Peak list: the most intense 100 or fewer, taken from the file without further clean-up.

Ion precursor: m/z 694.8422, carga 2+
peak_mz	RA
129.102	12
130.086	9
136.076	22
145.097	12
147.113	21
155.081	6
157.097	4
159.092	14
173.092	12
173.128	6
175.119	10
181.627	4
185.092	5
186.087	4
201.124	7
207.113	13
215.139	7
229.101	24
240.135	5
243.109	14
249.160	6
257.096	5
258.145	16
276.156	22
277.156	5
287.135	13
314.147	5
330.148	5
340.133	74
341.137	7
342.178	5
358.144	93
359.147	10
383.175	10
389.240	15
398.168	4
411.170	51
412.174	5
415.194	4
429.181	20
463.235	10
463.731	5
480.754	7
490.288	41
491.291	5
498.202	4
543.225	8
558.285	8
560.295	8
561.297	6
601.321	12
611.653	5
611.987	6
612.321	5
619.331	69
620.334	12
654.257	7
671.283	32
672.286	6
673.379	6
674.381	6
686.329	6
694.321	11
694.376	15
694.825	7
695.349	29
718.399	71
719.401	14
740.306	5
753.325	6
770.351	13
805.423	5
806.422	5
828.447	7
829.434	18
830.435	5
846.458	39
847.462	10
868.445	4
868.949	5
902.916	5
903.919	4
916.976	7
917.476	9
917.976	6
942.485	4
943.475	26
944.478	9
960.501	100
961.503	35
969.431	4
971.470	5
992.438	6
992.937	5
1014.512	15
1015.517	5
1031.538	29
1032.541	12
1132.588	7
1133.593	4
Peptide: C[Pyro-carbamidomethyl]ITANQVETLEK (moderate)
Interpreted peaks: {"960.50": "y8", "358.14": "b3", "340.13": "b3-H2O", "718.40": "y6", "619.33": "y5", "411.17": "b4-H2O", "490.29": "y4", "846.46": "y7", "961.50": "y8 13C", "671.28": "b6", "1031.54": "y9", "943.48": "y8-NH3", "229.10": "a2", "276.16": "y2", "147.11": "y1", "429.18": "b4", "829.43": "y7-NH3", "258.15": "y2-H2O", "1014.51": "y9-NH3", "389.24": "y3", "719.40": "y6 13C", "243.11": "int(NQ)", "770.35": "b7", "287.14": "int(TAN)", "173.09": "int(TA)", "620.33": "y5 13C", "1032.54": "y9 13C", "601.32": "y5-H2O", "129.10": "y1-H2O", "145.10": "int(TA-CO)", "847.46": "y7 13C", "359.15": "b3 13C", "130.09": "y1-NH3", "944.48": "y8-NH3 13C", "543.23": "b5", "558.29": "y10-NH3²⁺", "828.45": "y7-H2O", "341.14": "b3-H2O 13C", "480.75": "y8²⁺", "654.26": "b6-NH3", "1132.59": "y10", "215.14": "int(IT)", "753.33": "b7-NH3", "686.33": "p-NH3²⁺", "672.29": "b6 13C", "155.08": "int(TA-H2O)", "1015.52": "y9-NH3 13C", "257.10": "b2", "491.29": "y4 13C", "330.15": "a3", "342.18": "int(NQV)", "412.17": "b4-H2O 13C", "830.44": "y7-NH3 13C", "314.15": "int(ANQ)", "415.19": "int(TANQ)", "186.09": "int(AN)", "1133.59": "y10 13C", "942.49": "y8-H2O"}

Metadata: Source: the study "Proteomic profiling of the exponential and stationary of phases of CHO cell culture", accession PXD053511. The origin of the sample is Cricetulus griseus. Cells treated briefly with cycloheximide, pelleted, RIPA lysis with sonication, semi-automated SP3 tryptic digestion; nano-LC C18 (50 cm PepMap) 140 min gradient, Orbitrap Eclipse positive-mode DDA with HCD, Orbitrap MS2. Conditions of this sample: strain: CHO-K1GS (non-antibody producing); material: cell pellet; medium: CD FortiCHO with 4 mM L-glutamine; treatment: cycloheximide before harvest; dose: 100 µg/ml for 5 min; time: 96 h (exponential phase). Protease used: trypsin. Data were collected with HCD fragmentation on Orbitrap Eclipse.